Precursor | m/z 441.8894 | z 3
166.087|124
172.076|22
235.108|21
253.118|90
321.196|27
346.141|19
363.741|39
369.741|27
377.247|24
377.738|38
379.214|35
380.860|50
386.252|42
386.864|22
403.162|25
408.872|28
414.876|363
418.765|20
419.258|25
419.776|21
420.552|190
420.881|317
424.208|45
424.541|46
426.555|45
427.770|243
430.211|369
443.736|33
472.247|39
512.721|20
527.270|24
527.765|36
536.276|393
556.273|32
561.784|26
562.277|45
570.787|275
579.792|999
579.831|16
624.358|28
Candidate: TRKEELEGQSF
Estimated confidence: near certain
Mods: none
Molecular formula: C56H90N16O21
Calculated monoisotopic mass: 1322.6466 Da
Precursor mass error: -0.2 ppm
Backbone bonds with an ion: 6 of 10
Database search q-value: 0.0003
Protein's organism: Homo sapiens
Neutral mass: 1322.646 Da
Order taken from the database: T1-K3, E4-L6
Marked peaks: 166.087 y1 | 235.108 y2-H2O | 253.118 y2 | 379.214 b6²⁺ | 386.252 b3 | 443.736 b7²⁺ | 472.247 b8²⁺ | 527.270 b9-H2O²⁺ | 527.765 b9-NH3²⁺ | 536.276 b9²⁺ | 570.787 b10-H2O²⁺ | 579.792 b10²⁺

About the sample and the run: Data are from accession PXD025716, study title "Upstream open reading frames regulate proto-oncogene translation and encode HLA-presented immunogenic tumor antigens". Taxonomy: Homo sapiens. The experiment did not involve protease digestion of the sample. Fragmentation technique: CID.